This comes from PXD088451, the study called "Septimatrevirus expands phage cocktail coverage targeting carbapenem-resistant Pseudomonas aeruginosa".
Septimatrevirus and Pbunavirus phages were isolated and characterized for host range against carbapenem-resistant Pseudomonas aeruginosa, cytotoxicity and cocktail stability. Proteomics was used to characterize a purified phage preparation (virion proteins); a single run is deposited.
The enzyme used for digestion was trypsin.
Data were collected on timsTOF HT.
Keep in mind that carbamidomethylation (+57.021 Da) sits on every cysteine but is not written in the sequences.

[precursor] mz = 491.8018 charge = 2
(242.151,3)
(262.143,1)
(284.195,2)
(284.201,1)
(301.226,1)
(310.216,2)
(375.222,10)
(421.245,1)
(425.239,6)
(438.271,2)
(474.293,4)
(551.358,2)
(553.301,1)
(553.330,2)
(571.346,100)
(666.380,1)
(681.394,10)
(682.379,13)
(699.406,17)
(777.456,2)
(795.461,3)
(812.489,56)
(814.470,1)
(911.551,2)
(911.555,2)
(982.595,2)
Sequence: AVLQPVLDK
Reliability: very strong, 99%
Also possible: none found
Modifications: none
Theoretical neutral mass: 981.5859 Da
Error: +3.2 ppm
Backbone bonds with an ion: 7 of 8
Protein: Uncharacterized protein (A0A6M4B9K2)
Location: 385-393
What each peak is: 262.143 y2+, 375.222 y3+, 474.293 y4+, 571.346 y5+, 699.406 y6+, 812.489 y7+, 911.555 y8+, 284.195 b3+, 553.330 y5-H2O+, 681.394 y6-H2O+, 682.379 y6-NH3+, 795.461 y7-NH3+, 982.595 prec+, 242.151 internal LQ, 310.216 internal PVL, 425.239 internal PVLD, 438.271 internal VLQP